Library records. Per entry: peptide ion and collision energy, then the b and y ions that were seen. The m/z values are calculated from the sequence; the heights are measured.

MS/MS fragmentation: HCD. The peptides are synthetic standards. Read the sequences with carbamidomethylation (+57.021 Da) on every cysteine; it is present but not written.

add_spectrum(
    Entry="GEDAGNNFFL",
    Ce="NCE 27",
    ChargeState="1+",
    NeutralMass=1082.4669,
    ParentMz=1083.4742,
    productMz=[187.071,279.170,302.098,373.135,426.239,430.157,544.200,658.243,782.383,805.311,952.380],
    h=[86,157,128,143,43,71,214,342,57,999,228],
    annotation=["b2","y2","b3","b4","y3","b5","b6","b7","y7","b8","b9"]
)

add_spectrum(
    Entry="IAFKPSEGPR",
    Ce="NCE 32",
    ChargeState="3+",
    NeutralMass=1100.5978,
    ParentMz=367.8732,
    productMz=[175.119,185.128,272.172,321.664,329.193,385.711,458.236,494.764,545.268,642.321,770.416],
    h=[50,30,20,70,150,70,30,10,90,999,70],
    annotation=["y1","b2","y2","y6^2","y3","y7^2","y4","y9^2","y5","y6","y7"]
)

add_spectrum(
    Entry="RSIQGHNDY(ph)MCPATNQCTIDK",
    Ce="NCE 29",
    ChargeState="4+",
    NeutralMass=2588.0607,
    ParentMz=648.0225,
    productMz=[147.113,262.140,340.185,357.224,375.224,384.492,397.207,439.705,454.720,476.271,481.516,485.283,490.229,542.305,571.229,574.274,576.235,636.302,641.755,651.929,679.363,721.771,764.361,770.297,793.406,805.816,856.339,878.404,908.433,979.451,1050.488,1147.541,1282.503,1442.534],
    h=[70,110,20,10,50,20,30,20,110,60,20,30,20,20,80,130,999,180,579,20,50,849,130,30,30,120,20,260,30,380,40,70,30,20],
    annotation=["y1","y2","b6^2","b3","y3","b9^3","b7^2","y7^2","b8^2","y4","b11^3","b4","y8^2","b5","b14^3","y10^2","b9^2","y5","b10^2","b16^3","b6","b11^2","y6","b12^2","b7","b13^2","b14^2","y7","b8","y8","y9","y10","b10","b11"]
)

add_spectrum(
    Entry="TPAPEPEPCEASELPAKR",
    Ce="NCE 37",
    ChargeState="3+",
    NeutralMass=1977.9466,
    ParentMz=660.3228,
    productMz=[175.119,199.108,236.156,270.145,292.698,303.214,357.219,367.198,374.251,400.735,436.253,471.304,496.240,580.790,584.388,593.293,629.316,693.838,713.430,722.336,742.364,800.462,819.388,855.412,871.500,979.419,1000.542,1108.462,1160.573,1257.626,1483.721],
    h=[280,619,110,240,50,40,20,60,80,40,30,999,310,40,430,30,619,10,260,679,190,619,10,40,450,100,260,60,100,270,50],
    annotation=["y1","b2","y4^2","b3","y5^2","y2","y6^2","b4","y3","y7^2","y8^2","y4","b5","y10^2","y5","b6","y11^2","y12^2","y6","b7","y13^2","y7","b8","y15^2","y8","b9","y9","b10","y10","y11","y13"]
)

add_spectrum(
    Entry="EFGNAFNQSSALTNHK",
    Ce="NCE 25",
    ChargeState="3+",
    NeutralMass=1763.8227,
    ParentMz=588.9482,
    productMz=[147.113,277.118,284.172,385.711,398.215,429.227,493.257,499.262,550.278,612.346,623.812,659.331,683.383,716.352,744.863,770.416,818.397,857.448,985.506,1099.549],
    h=[88,73,29,29,73,88,147,132,691,118,999,793,103,162,793,162,88,264,44,44],
    annotation=["y1","b2","y2","y7^2","y3","y8^2","y9^2","y4","y10^2","y5","y11^2","y12^2","y6","y13^2","y14^2","y7","y15^2","y8","y9","y10"]
)

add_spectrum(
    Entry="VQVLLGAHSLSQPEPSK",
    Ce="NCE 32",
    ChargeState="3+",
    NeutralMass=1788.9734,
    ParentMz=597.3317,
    productMz=[147.113,228.134,234.145,279.150,327.203,331.198,440.287,460.240,555.283,557.293,590.801,619.312,675.854,685.352,732.396,772.384,781.930,845.960,885.468,972.500,1109.559,1180.596,1237.617,1350.701],
    h=[130,999,100,10,210,869,20,30,200,400,40,260,390,20,380,150,649,50,100,310,160,20,120,50],
    annotation=["y1","b2","y2","y5^2","b3","y3","b4","y4","y10^2","y5","y11^2","y12^2","y13^2","y6","y14^2","y7","y15^2","y16^2","y8","y9","y10","y11","y12","y13"]
)

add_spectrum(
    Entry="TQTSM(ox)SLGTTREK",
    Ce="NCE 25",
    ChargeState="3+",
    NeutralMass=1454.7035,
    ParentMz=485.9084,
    productMz=[230.114,331.161,346.190,519.766,533.304,563.282,613.806,634.352,652.261,677.835,691.373,804.457,891.489],
    h=[190,20,20,30,10,130,999,20,20,40,130,10,20],
    annotation=["b2","b3","y6^2","y9^2","y4","y10^2","y11^2","y5","b6","y12^2","y6","y7","y8"]
)

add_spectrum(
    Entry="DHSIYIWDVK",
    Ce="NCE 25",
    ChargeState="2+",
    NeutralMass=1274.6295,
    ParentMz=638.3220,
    productMz=[147.113,246.181,253.093,340.125,361.208,453.209,547.287,580.809,616.273,660.372,729.357,823.435,915.436,936.519,1023.551,1030.463,1129.531],
    h=[160,490,999,230,80,110,110,190,110,70,110,190,30,130,400,150,40],
    annotation=["y1","y2","b2","b3","y3","b4","y4","y9^2","b5","y5","b6","y6","b7","y7","y8","b8","b9"]
)

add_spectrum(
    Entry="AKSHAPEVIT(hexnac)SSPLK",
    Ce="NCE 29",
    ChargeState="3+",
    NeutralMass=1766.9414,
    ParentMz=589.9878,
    productMz=[147.113,200.139,260.197,287.171,357.250,361.185,410.719,424.230,444.282,467.261,495.267,531.314,721.363,820.431,835.441,933.515,948.525],
    h=[90,70,20,50,340,50,230,360,110,250,999,200,90,200,20,90,20],
    annotation=["y1","b2","y2","b3","y3","b7^2","b8^2","b4","y4","b9^2","b5","y5","b7","b8","y6","b9","y7"]
)

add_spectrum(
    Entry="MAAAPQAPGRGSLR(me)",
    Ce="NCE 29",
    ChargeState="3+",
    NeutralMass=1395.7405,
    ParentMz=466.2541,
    productMz=[189.135,203.085,274.122,345.159,378.727,414.246,478.275,526.802,562.320,597.839,633.357],
    h=[30,170,190,20,20,30,30,909,310,999,629],
    annotation=["y1","b2","b3","b4","y7^2","y8^2","y9^2","y10^2","y11^2","y12^2","y13^2"]
)

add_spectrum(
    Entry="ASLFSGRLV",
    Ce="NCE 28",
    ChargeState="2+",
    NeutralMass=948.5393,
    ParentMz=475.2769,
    productMz=[118.086,159.076,272.160,339.700,396.242,419.229,444.293,531.325,678.393,719.383,791.477,878.509],
    h=[10,90,70,50,40,10,170,819,999,20,180,40],
    annotation=["y1","b2","b3","y6^2","y7^2","b4","y4","y5","y6","b7","y7","y8"]
)

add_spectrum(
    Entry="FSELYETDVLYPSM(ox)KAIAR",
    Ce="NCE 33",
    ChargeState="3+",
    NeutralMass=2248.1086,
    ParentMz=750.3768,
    productMz=[175.119,235.108,246.156,359.240,364.150,430.277,445.250,477.234,526.781,558.372,583.324,632.858,690.371,740.895,769.340,792.440,805.416,886.948,889.492,943.490,1008.011,1051.527,1052.556,1165.640,1264.708,1379.735,1480.783],
    h=[100,250,60,40,300,70,250,90,200,50,70,70,60,160,20,70,300,210,999,90,40,50,490,210,50,20,50],
    annotation=["y1","b2","y2","y3","b3","y4","y8^2","b4","y9^2","y5","y10^2","y11^2","y12^2","y13^2","b6","y7","y14^2","y15^2","y8","y16^2","y17^2","y18^2","y9","y10","y11","y12","y13"]
)

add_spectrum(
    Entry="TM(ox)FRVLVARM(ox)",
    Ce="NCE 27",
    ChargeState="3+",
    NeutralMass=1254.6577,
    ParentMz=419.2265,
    productMz=[166.053,249.090,276.634,322.154,326.168,382.710,393.191,430.760,492.260,504.295,545.813,552.260,577.812,605.344,651.328,704.412,764.412],
    h=[80,70,100,30,80,60,240,130,400,999,420,60,460,100,130,40,50],
    annotation=["y1","b2","b4^2","y2","b5^2","b6^2","y3","y7^2","y4","y8^2","b9^2","b4","y9^2","y5","b5","y6","b6"]
)